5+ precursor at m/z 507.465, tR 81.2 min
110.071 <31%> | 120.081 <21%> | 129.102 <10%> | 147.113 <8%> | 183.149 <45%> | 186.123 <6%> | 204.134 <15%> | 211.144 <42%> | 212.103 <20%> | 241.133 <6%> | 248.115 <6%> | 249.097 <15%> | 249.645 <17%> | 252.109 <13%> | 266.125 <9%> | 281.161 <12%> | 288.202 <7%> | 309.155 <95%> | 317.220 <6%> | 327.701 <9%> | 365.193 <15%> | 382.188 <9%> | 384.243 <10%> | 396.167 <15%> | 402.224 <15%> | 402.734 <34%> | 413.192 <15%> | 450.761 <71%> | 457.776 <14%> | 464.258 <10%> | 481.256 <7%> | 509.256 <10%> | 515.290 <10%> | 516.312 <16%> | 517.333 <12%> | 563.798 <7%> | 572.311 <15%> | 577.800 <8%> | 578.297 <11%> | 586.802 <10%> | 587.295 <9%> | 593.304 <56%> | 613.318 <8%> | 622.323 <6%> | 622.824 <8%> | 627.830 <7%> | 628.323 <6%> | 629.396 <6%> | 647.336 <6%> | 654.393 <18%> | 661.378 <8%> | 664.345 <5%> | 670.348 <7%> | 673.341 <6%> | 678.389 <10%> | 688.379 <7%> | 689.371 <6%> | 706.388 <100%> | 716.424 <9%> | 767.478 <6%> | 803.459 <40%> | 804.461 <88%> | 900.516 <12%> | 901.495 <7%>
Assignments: 147.113 y1, 204.134 y2, 317.220 y3, 517.333 y5, 654.393 y6, 327.701 y6(2+), 767.478 y7, 384.243 y7(2+), 457.776 y8(2+), 515.290 y9(2+), 572.311 y10(2+), 266.125 b2, 413.192 b3, 129.102 y1-H2O, 186.123 y2-H2O, 563.798 y10-NH3(2+), 627.830 y11-H2O(2+), 628.323 y11-NH3(2+), 248.115 b2-H2O, 249.097 b2-NH3, 396.167 b3-NH3, 509.256 b4-NH3, 586.802 b10-H2O(2+), 587.295 b10-NH3(2+), 622.323 b11-H2O(2+), 382.188 int PFH, 481.256 int FHPV, 110.071 H immonium, 120.081 F immonium, 622.824 b11-H2O(2+) 13C
Candidates:
1) QHFIPFHPVSAENDFLHSLLGK (prob. 99%)
Modifications: none
Formula: C119H173N31O31
Share of listed intensity explained: 29%
Cleavages seen: 11 of 21
Source protein: Dedicator of cytokinesis 2 (Dock2, A0A8I5ZRT6)
Residues: 345-366
Taxon: Rattus norvegicus

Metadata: Derived from Rattus norvegicus. Sample details: material: decellularized polycaprolactone fiber reinforced biotube. Protease used: trypsin. How were the spectra acquired? On Orbitrap Fusion, using HCD.